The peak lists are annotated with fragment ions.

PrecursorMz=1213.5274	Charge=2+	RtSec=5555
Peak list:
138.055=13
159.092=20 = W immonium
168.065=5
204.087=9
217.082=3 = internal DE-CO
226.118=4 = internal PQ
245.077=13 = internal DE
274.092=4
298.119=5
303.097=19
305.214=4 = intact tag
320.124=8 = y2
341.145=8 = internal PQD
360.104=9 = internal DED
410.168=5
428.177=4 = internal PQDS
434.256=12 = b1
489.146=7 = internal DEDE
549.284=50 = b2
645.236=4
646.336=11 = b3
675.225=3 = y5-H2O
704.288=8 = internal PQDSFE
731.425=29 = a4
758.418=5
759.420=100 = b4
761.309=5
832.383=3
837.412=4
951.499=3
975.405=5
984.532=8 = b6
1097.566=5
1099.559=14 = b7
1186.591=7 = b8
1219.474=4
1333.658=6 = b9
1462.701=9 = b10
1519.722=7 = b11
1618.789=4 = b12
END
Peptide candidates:
* (+304.21)-EDPLPQDSFEGVDEDEWD (secure)
Calculated mass: 2425.0406 Da
Mass error: -0.1 ppm
Intensity explained: 78%
Cleavages seen: 12 of 17
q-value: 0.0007
Taxon: Rattus norvegicus
Stretches of unproven order: P5-Q6, D13-E16, W17-D18

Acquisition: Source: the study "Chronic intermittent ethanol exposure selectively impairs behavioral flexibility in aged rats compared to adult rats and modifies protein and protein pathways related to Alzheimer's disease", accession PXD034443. The sample was obtained from Rattus norvegicus. Recorded for this sample: material: hippocampus; time: aged (70 weeks old at start); tmt mix: ethanol gavage and water gavage rats; fraction: 19. The peptides result from digestion with trypsin. These spectra were measured on Q Exactive HF.